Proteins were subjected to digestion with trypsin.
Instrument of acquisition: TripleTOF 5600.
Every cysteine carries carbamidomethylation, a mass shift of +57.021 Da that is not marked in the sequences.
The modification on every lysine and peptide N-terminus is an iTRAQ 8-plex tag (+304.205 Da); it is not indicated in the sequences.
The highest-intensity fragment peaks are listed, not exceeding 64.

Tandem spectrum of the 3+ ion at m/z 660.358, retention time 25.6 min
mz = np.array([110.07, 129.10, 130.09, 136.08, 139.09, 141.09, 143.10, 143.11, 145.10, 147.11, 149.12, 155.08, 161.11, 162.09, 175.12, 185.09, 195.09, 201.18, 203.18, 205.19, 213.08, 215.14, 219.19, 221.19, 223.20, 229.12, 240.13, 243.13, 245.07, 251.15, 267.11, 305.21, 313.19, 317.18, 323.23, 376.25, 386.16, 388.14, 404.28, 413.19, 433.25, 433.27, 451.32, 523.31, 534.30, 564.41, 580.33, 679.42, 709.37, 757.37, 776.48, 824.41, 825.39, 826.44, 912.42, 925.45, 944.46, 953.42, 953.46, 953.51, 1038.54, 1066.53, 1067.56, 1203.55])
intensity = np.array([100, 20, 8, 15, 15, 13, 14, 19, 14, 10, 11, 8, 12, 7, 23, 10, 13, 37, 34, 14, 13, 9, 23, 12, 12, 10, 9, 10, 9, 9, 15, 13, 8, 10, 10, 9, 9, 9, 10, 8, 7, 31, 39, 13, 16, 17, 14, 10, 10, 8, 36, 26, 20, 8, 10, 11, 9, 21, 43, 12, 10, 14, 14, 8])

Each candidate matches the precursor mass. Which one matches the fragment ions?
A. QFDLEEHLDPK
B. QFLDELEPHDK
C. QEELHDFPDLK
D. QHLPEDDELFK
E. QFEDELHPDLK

Which one? E, QFEDELHPDLK. Totals of matched b and y ions: 5 for A, 3 for B, 5 for C, 2 for D and 9 for E.

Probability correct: 99%
Peak assignments: 110.07 (imm(H)); 305.21 (tag ion); 433.27 (b1); 451.32 (y1); 564.41 (y2); 580.33 (b2); 679.42 (y3); 776.48 (y4); 824.41 (b4); 953.46 (b5); 1038.54 (a6); 1066.53 (b6)